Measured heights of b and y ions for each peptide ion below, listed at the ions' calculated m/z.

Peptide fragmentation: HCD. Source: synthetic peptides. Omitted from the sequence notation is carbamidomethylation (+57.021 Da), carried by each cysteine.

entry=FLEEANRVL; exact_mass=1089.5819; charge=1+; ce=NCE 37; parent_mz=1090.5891
| m/z | I(rel) | Annotation |
| :--- | :--- | :--- |
| 261.16 | 1000 | b2 |
| 387.27 | 189 | y3 |
| 390.20 | 559 | b3 |
| 501.31 | 135 | y4 |
| 519.24 | 298 | b4 |
| 572.35 | 517 | y5 |
| 590.28 | 199 | b5 |
| 701.39 | 362 | y6 |
| 704.33 | 120 | b6 |
| 860.43 | 634 | b7 |

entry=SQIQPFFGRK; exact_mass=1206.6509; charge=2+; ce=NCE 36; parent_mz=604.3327
| m/z | I(rel) | Annotation |
| :--- | :--- | :--- |
| 147.11 | 296 | y1 |
| 216.10 | 1000 | b2 |
| 329.18 | 224 | b3 |
| 360.24 | 56 | y3 |
| 376.22 | 25 | y6^2+ |
| 507.30 | 19 | y4 |
| 654.37 | 62 | y5 |
| 751.42 | 953 | y6 |
| 879.48 | 270 | y7 |
| 992.57 | 246 | y8 |
| 1061.55 | 47 | b9 |

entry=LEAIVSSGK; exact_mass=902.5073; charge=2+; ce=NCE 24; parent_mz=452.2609
| m/z | I(rel) | Annotation |
| :--- | :--- | :--- |
| 147.11 | 58 | y1 |
| 204.13 | 19 | y2 |
| 243.13 | 572 | b2 |
| 291.17 | 28 | y3 |
| 314.17 | 204 | b3 |
| 378.20 | 124 | y4 |
| 395.72 | 10 | y8^2+ |
| 427.26 | 23 | b4 |
| 477.27 | 265 | y5 |
| 590.35 | 174 | y6 |
| 661.39 | 1000 | y7 |
| 790.43 | 226 | y8 |

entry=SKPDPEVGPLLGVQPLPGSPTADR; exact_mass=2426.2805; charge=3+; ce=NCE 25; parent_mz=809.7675
| m/z | I(rel) | Annotation |
| :--- | :--- | :--- |
| 157.10 | 57 | b3^2+ |
| 175.12 | 39 | y1 |
| 181.10 | 3 | y3^2+ |
| 216.13 | 144 | b2 |
| 280.15 | 11 | y5^2+ |
| 290.15 | 9 | y2 |
| 313.19 | 12 | b3 |
| 323.66 | 5 | y6^2+ |
| 361.18 | 6 | y3 |
| 400.70 | 764 | y8^2+ |
| 405.70 | 4 | b8^2+ |
| 428.21 | 68 | b4 |
| 454.23 | 21 | b9^2+ |
| 457.24 | 34 | y9^2+ |
| 462.23 | 6 | y4 |
| 505.77 | 355 | y10^2+ |
| 510.77 | 46 | b10^2+ |
| 559.28 | 110 | y5 |
| 567.31 | 74 | b11^2+ |
| 569.80 | 158 | y11^2+ |
| 595.82 | 242 | b12^2+ |
| 619.33 | 6 | y12^2+ |
| 645.36 | 166 | b13^2+ |
| 647.84 | 10 | y13^2+ |
| 703.34 | 49 | y7 |
| 709.39 | 290 | b14^2+ |
| 753.38 | 87 | b7 |
| 757.91 | 80 | b15^2+ |
| 800.39 | 1000 | y8 |
| 809.45 | 15 | y16^2+ |
| 810.40 | 102 | b8 |
| 814.46 | 91 | b16^2+ |
| 837.96 | 19 | y17^2+ |
| 891.49 | 3 | b18^2+ |
| 913.47 | 54 | y9 |
| 935.01 | 4 | b19^2+ |
| 1000.54 | 11 | y20^2+ |
| 1010.53 | 926 | y10 |
| 1020.54 | 91 | b10 |
| 1106.58 | 18 | y22^2+ |
| 1133.62 | 98 | b11 |
| 1138.59 | 88 | y11 |
| 1190.64 | 119 | b12 |
| 1237.65 | 6 | y12 |
| 1289.71 | 137 | b13 |
| 1294.68 | 26 | y13 |
| 1417.77 | 145 | b14 |
| 1627.91 | 17 | b16 |

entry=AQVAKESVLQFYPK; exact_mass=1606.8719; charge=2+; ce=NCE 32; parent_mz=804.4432
| m/z | I(rel) | Annotation |
| :--- | :--- | :--- |
| 147.11 | 124 | y1 |
| 200.10 | 897 | b2 |
| 244.17 | 1000 | y2 |
| 299.17 | 464 | b3 |
| 370.21 | 138 | b4 |
| 407.23 | 264 | b8^2+ |
| 407.23 | 264 | y3 |
| 498.30 | 23 | b5 |
| 527.80 | 76 | b10^2+ |
| 554.30 | 125 | y4 |
| 601.33 | 21 | b11^2+ |
| 619.84 | 93 | y10^2+ |
| 627.35 | 119 | b6 |
| 655.36 | 117 | y11^2+ |
| 682.36 | 110 | y5 |
| 704.90 | 95 | y12^2+ |
| 714.38 | 55 | b7 |
| 795.44 | 262 | y6 |
| 813.45 | 89 | b8 |
| 894.51 | 74 | y7 |
| 926.53 | 55 | b9 |
| 981.54 | 269 | y8 |
| 1054.59 | 133 | b10 |
| 1110.58 | 407 | y9 |
| 1201.66 | 80 | b11 |
| 1238.68 | 208 | y10 |
| 1309.72 | 277 | y11 |
| 1364.72 | 103 | b12 |
| 1408.78 | 103 | y12 |

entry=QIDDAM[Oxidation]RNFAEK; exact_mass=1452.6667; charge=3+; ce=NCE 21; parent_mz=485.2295
| m/z | I(rel) | Annotation |
| :--- | :--- | :--- |
| 147.11 | 33 | y1 |
| 242.15 | 22 | b2 |
| 247.63 | 2 | y4^2+ |
| 276.16 | 17 | y2 |
| 347.19 | 32 | y3 |
| 357.18 | 9 | b3 |
| 382.71 | 48 | y6^2+ |
| 456.22 | 71 | y7^2+ |
| 472.20 | 18 | b4 |
| 491.74 | 243 | y8^2+ |
| 494.26 | 19 | y4 |
| 549.26 | 237 | y9^2+ |
| 554.25 | 7 | b9^2+ |
| 606.77 | 1000 | y10^2+ |
| 608.30 | 18 | y5 |
| 654.29 | 19 | b11^2+ |
| 663.31 | 65 | y11^2+ |

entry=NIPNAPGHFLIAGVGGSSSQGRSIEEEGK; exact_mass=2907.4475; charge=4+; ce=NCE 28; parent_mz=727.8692
| m/z | I(rel) | Annotation |
| :--- | :--- | :--- |
| 147.11 | 91 | y1 |
| 204.13 | 206 | y2 |
| 228.13 | 282 | b2 |
| 333.18 | 63 | y3 |
| 462.22 | 78 | y4 |
| 510.27 | 53 | b5 |
| 591.26 | 44 | y5 |
| 653.82 | 33 | y12^2+ |
| 697.33 | 68 | y13^2+ |
| 703.36 | 33 | y21^3+ |
| 704.35 | 24 | y6 |
| 725.84 | 153 | y14^2+ |
| 749.05 | 24 | y22^3+ |
| 754.35 | 541 | y15^2+ |
| 800.40 | 231 | y24^3+ |
| 801.40 | 95 | b8 |
| 803.89 | 104 | y16^2+ |
| 816.42 | 21 | b25^3+ |
| 824.08 | 111 | y25^3+ |
| 832.40 | 500 | y17^2+ |
| 859.43 | 44 | b26^3+ |
| 862.10 | 55 | y26^3+ |
| 867.92 | 411 | y18^2+ |
| 894.45 | 1000 | y27^3+ |
| 902.45 | 21 | b27^3+ |
| 921.45 | 36 | b28^3+ |
| 924.46 | 208 | y19^2+ |
| 981.00 | 147 | y20^2+ |
| 981.50 | 129 | b21^2+ |
| 1004.50 | 30 | y9 |
| 1054.53 | 98 | y21^2+ |
| 1123.06 | 22 | y22^2+ |
| 1200.10 | 160 | y24^2+ |
| 1219.59 | 20 | y11 |
| 1235.62 | 21 | y25^2+ |
| 1507.70 | 46 | y15 |

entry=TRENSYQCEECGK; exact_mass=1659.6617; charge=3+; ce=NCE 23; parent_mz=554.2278
| m/z | I(rel) | Annotation |
| :--- | :--- | :--- |
| 147.11 | 17 | y1 |
| 204.13 | 93 | y2 |
| 258.16 | 23 | b2 |
| 294.64 | 89 | b5^2+ |
| 364.16 | 103 | y3 |
| 376.17 | 167 | b6^2+ |
| 391.64 | 247 | y6^2+ |
| 440.20 | 307 | b7^2+ |
| 455.67 | 325 | y7^2+ |
| 493.21 | 206 | y4 |
| 501.24 | 95 | b4 |
| 520.22 | 151 | b8^2+ |
| 537.20 | 139 | y8^2+ |
| 584.74 | 37 | b9^2+ |
| 588.27 | 664 | b5 |
| 622.25 | 332 | y5 |
| 649.26 | 50 | b10^2+ |
| 751.34 | 479 | b6 |
| 782.28 | 1000 | y6 |
| 879.40 | 194 | b7 |
| 910.34 | 454 | y7 |
| 1039.43 | 25 | b8 |

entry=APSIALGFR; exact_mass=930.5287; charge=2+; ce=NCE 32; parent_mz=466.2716
| m/z | I(rel) | Annotation |
| :--- | :--- | :--- |
| 169.10 | 202 | b2 |
| 175.12 | 72 | y1 |
| 256.13 | 160 | b3 |
| 282.17 | 4 | y5^2+ |
| 322.19 | 20 | y2 |
| 338.71 | 8 | y6^2+ |
| 369.21 | 85 | b4 |
| 379.21 | 226 | y3 |
| 430.75 | 323 | y8^2+ |
| 440.25 | 15 | b5 |
| 492.29 | 312 | y4 |
| 563.33 | 857 | y5 |
| 676.41 | 374 | y6 |
| 763.45 | 1000 | y7 |
| 860.50 | 85 | y8 |

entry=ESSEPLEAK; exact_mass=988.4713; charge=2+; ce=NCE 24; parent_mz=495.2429
| m/z | I(rel) | Annotation |
| :--- | :--- | :--- |
| 147.11 | 96 | y1 |
| 217.08 | 175 | b2 |
| 218.15 | 104 | y2 |
| 279.17 | 80 | y5^2+ |
| 347.19 | 79 | y3 |
| 387.21 | 38 | y7^2+ |
| 557.33 | 1000 | y5 |
| 686.37 | 39 | y6 |
| 773.40 | 177 | y7 |
| 860.44 | 43 | y8 |